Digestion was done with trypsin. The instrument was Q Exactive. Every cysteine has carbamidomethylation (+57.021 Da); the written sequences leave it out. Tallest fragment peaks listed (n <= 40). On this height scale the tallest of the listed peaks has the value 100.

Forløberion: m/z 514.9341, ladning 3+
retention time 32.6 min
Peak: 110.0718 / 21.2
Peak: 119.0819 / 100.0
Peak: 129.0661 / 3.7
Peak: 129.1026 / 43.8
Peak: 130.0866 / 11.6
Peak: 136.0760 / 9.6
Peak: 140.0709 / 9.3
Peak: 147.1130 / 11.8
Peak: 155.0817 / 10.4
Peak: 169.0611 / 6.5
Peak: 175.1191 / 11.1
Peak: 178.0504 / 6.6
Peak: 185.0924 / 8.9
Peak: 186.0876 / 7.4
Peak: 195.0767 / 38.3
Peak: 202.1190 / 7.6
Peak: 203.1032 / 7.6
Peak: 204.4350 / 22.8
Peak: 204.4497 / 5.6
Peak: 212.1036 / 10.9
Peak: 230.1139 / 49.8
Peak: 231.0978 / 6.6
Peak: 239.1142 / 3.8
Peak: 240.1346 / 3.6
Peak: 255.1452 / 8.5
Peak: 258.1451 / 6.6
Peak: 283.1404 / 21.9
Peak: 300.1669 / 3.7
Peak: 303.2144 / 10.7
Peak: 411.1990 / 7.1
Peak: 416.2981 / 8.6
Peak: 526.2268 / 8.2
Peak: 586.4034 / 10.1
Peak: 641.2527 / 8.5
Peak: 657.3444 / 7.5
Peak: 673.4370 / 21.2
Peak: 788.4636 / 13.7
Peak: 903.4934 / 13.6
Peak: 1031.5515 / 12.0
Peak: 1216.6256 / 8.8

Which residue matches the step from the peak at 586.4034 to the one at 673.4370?
The gap equals 87.0336 and corresponds to serine (S), which has a residue mass of 87.0320.

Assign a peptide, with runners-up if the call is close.
TQPGQQDDSGLIRK
Certainty: 99%
Lower-ranked matches: n/a

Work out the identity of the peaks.
y1-H2O 129.1026
y1-NH3 130.0866
y1 147.1130
a2 202.1190
b2-H2O 212.1036
b2 230.1139
int. SGL-H2O 240.1346
int. SGL 258.1451
int. QPG 283.1404
y2 303.2144
int. QPGQ 411.1990
y3 416.2981
int. PGQQD 526.2268
y5 586.4034
int. PGQQDD 641.2527
y12++ 657.3444
y6 673.4370
y7 788.4636
y8 903.4934
y9 1031.5515
y11 1216.6256